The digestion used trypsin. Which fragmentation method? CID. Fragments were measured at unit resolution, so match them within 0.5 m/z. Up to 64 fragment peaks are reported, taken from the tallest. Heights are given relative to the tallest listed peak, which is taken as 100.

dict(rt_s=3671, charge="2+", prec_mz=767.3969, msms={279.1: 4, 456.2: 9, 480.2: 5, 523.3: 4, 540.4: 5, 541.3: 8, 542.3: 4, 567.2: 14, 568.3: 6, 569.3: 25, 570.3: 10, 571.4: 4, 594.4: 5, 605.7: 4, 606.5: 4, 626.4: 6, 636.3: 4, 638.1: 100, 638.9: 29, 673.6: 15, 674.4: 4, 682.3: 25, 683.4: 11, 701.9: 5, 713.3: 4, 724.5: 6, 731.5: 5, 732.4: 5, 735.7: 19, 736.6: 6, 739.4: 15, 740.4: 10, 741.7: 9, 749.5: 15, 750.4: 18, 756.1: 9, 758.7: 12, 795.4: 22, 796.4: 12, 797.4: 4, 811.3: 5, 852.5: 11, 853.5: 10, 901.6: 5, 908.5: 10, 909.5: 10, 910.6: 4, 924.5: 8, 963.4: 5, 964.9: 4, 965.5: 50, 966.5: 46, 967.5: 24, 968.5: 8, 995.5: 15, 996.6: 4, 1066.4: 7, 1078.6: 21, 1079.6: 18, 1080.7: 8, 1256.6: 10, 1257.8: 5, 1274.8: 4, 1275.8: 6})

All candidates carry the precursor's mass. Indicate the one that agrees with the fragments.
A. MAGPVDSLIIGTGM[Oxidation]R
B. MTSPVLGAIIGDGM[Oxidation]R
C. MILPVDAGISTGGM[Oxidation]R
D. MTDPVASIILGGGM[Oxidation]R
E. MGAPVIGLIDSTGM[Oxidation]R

Option: E; peptide: MGAPVIGLIDSTGM[Oxidation]R. Ion matches (b and y): 8 for A, 1 for B, 6 for C, 2 for D and 17 for E.

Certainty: fairly high, 90%
Peak assignments:
mz,ion
456.2,b5
480.2,y4
541.3,a6
567.2,y5
568.3,y5 13C
569.3,b6
570.3,b6 13C
626.4,b7
638.1,y12(2+)
673.6,y13(2+)
682.3,y6
683.4,y6 13C
701.9,y14(2+)
739.4,b8
758.7,parent-H2O(2+)
795.4,y7
796.4,y7 13C
852.5,b9
908.5,y8
965.5,y9
1078.6,y10
1079.6,y10 13C
1274.8,y12